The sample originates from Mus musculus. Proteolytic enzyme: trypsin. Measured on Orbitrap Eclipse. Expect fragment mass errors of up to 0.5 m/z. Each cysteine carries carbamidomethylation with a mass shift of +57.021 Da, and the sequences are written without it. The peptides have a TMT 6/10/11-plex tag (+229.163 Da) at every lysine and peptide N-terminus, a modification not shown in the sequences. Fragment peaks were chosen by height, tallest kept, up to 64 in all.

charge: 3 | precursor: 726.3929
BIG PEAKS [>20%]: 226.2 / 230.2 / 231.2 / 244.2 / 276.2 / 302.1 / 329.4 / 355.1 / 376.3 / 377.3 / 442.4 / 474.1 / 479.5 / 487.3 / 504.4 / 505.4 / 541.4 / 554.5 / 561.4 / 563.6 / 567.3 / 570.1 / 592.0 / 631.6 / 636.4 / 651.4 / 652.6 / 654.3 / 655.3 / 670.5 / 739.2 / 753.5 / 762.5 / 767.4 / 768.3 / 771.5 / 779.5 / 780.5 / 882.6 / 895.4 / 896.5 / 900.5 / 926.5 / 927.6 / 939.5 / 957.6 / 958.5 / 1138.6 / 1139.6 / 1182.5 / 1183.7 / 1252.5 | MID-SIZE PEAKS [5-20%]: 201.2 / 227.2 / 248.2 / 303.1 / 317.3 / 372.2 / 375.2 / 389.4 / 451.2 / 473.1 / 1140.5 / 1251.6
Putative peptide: SYSSLQQDIFQFQK (high, 99%)
Modifications: only the fixed ones
Molecular formula: C94[13C]8H155N21[15N]2O29
Calculated mass: 2176.1570 Da
Matched intensity: 40%
Bond coverage: 11 of 13
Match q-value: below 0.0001
Taxon: Mus musculus
Measured neutral mass: 2176.157 Da
Annotated peaks:
- 317.3: b1
- 376.3: y1
- 377.3: y1 13C
- 487.3: y2-NH3
- 504.4: y2
- 567.3: b3
- 570.1: b8^2+
- 651.4: y3
- 654.3: b4
- 753.5: y10-H2O^2+
- 762.5: y10^2+ or y4-NH3
- 767.4: b5
- 768.3: b5 13C
- 779.5: y4
- 780.5: y4 13C
- 895.4: b6
- 896.5: b6 13C
- 926.5: y5
- 927.6: y5 13C
- 1138.6: b8
- 1251.6: b9